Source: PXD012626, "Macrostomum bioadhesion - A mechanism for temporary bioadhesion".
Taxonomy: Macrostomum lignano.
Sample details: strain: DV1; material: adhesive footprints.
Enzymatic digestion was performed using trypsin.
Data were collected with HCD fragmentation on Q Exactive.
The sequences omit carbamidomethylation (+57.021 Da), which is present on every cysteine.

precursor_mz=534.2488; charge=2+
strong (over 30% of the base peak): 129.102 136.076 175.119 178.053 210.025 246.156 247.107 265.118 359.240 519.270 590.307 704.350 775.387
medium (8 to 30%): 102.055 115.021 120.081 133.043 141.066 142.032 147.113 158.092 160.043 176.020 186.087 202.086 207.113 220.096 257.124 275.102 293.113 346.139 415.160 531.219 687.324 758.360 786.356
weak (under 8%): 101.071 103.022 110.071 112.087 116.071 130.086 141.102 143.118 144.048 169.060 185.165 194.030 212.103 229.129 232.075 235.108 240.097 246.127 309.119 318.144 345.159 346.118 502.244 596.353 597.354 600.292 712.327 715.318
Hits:
#1 EYANACLAR - almost certain, 99%
Mods: only the fixed ones
Matched intensity: 62%
Bond coverage: 7 of 8
Order not shown by the fragments: E1-Y2
Assignments:
- a2, 265.118
- Imm-Y, 136.076
- y7, 775.387
- y6, 704.350
- y5, 590.307
- y1, 175.119
- y4, 519.270
- y3, 359.240
- y2, 246.156
- int AN, 186.087
- int ANA, 257.124
- b2-H2O, 275.102
- y6-NH3, 687.324
- a1, 102.055
- y7-NH3, 758.360
- y1-NH3, 158.092
- b2, 293.113
- b5-H2O, 531.219
- b3-H2O, 346.139
- int YA-CO, 207.113
- Imm-C(cam), 133.043
- y2-NH3, 229.129
- Imm-R-NH3, 112.087
- y4-NH3, 502.244
- int AC, 232.075
- int ACL, 345.159
- int NAC, 346.118
- int YA, 235.108